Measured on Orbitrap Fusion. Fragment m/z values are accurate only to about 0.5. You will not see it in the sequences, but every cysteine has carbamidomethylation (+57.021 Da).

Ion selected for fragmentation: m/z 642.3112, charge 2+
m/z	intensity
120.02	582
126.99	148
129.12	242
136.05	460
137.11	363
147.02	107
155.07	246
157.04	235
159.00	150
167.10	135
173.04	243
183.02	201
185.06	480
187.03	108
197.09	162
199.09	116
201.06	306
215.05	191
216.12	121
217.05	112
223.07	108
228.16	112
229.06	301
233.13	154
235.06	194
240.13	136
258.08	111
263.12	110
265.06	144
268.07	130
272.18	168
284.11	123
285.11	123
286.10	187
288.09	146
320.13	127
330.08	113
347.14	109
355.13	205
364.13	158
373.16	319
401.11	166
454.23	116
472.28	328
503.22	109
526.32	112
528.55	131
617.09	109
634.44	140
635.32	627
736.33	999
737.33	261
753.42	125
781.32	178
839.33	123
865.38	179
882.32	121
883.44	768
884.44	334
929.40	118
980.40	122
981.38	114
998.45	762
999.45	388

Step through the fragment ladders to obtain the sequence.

Charge 2+ and m/z 642.3112 put the neutral mass of the precursor at 1282.608 Da.

y series from the C-terminal end, starting value H2O + H+ (19.018):
y ion 185.06: +166.04 = a gap (residues unknown)
y ion 272.18: +87.12 = S
y ion 373.16: +100.98 = T
y ion 472.28: +99.12 = V
y ion 635.32: +163.04 = Y
y ion 736.33: +101.01 = T
y ion 883.44: +147.11 = F
y ion 998.45: +115.01 = D
Last y ion to whole peptide (MH+): 285.17 = a mass that would fit E + R, or V + W

From a start of one proton (1.007), the b ions read from the N-terminal end:
b2 173.04: +172.03 = a mass that would fit A + T, or D + G
b3 286.10: +113.06 = L/I
b4 401.11: +115.01 = D

From these steps alone: {172.03}LDFTYVTS{166.04}. L = Leu or Ile.

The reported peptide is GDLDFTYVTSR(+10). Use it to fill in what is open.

GD accounts for the 172.03 gap (calc. 172.048).
R(+10) accounts for the 166.04 gap (calc. 166.109).
Its calculated mass is 1282.607 Da, and the precursor gives 1282.608.

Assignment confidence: 99%
Fragment annotation: 120.02 imm. F | 136.05 imm. Y | 155.07 b2-H2O | 167.10 y1-H2O | 173.04 b2 | 185.06 y1 | 258.08 a3 | 268.07 b3-H2O | 272.18 y2 | 286.10 b3 | 355.13 y3-H2O | 373.16 y3 | 401.11 b4 | 454.23 y4-H2O | 472.28 y4 | 635.32 y5 | 736.33 y6 | 737.33 y6 13C | 865.38 y7-H2O | 883.44 y7 | 884.44 y7 13C | 980.40 y8-H2O | 998.45 y8 | 999.45 y8 13C